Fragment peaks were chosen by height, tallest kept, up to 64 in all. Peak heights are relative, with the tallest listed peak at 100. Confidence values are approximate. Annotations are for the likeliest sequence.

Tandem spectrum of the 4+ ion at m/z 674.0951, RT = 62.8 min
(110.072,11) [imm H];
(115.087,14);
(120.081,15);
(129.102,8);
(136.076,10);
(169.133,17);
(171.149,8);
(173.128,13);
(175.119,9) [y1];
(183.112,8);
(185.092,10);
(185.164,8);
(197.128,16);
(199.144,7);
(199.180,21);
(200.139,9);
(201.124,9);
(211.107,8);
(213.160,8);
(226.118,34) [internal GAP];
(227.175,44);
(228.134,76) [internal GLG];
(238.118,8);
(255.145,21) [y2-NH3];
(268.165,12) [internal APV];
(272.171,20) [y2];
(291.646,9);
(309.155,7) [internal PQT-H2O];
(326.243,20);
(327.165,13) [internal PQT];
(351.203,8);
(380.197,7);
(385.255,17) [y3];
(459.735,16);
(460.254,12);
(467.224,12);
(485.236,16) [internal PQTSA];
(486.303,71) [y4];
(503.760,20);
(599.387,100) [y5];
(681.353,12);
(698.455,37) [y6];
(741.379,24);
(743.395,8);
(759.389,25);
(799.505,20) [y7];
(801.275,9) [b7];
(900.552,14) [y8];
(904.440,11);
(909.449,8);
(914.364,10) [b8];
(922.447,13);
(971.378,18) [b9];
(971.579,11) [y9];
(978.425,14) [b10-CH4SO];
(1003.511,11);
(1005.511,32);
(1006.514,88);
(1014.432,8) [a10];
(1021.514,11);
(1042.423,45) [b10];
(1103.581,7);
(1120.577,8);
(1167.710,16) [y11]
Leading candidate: SQHEM(ox)DGLGAPQTSAPVATTVITIPR, 99%
Modified residues: oxidation on M5
Molecular formula: C114H189N33O40S
Share of listed intensity explained: 50%
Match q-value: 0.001
Order not fixed by the main ion series: S1-G7, P11-A15, P16-V17

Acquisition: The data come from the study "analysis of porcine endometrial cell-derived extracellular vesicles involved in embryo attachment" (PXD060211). Species sampled: Sus scrofa domesticus. Experimental condition: strain: primary endometrial cells; material: extracellular vesicles from cell culture medium; medium: DMEM without fetal bovine serum. The proteins were cleaved with trypsin. Source instrument: Q Exactive.